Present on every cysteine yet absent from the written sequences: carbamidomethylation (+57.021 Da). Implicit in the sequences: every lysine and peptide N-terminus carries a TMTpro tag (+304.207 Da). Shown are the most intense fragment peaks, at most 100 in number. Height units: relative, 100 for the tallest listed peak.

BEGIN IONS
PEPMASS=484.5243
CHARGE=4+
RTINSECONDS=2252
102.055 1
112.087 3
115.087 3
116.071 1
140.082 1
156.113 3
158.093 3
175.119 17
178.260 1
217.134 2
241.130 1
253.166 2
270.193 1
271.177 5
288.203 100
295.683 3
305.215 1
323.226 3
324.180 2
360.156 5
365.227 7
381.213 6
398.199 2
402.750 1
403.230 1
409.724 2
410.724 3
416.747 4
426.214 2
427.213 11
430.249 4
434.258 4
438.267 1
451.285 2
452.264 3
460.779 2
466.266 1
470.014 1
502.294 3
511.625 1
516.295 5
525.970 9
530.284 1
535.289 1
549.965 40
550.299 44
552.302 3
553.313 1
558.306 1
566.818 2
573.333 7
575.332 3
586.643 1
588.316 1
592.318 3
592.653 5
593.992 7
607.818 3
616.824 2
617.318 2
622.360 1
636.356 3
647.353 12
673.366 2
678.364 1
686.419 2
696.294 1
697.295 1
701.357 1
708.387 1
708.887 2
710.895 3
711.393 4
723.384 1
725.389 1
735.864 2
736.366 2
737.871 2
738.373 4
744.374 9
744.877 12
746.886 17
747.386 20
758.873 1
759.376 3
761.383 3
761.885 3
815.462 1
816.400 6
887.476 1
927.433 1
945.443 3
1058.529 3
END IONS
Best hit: ERLEAQTRPFDIR
Posterior probability: 99%
Precursor error: +1.2 ppm; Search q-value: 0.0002; From protein: Myosin-6 (Myh6, Q02566); Position in protein: 22-34; Species: Mus musculus; Residues whose order the peaks leave open: none
Assigned peaks: immonium E (102.055), immonium R-17 (112.087), y1-17 (158.093), y1 (175.119), y2-18 (270.193), y2-17 (271.177), y2 (288.203), b2^2 (295.683), whole tag (305.215), y5^2 (324.180), internal PFD (360.156), y3 (403.230), b4^2 (416.747), b8^3 (430.249), b1 (434.258), b5^2 (452.264), b10^3 (511.625), b6^2 (516.295), b11^3 (549.965), y4 (550.299), y9^2 (552.302), b7-17^2 (558.306), b7^2 (566.818), b2-17 (573.333), y10-18^2 (607.818), y10^2 (616.824), b8-17^2 (636.356), y5 (647.353), y11^2 (673.366), b3-17 (686.419), b4-17 (815.462), y7-17 (887.476)

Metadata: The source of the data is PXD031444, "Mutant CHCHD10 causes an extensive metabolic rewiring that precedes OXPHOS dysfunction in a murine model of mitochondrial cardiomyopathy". The sample material stems from Mus musculus. The sample: material: heart. The protease here was trypsin. Fragmentation by HCD; spectra measured on Orbitrap Fusion Lumos.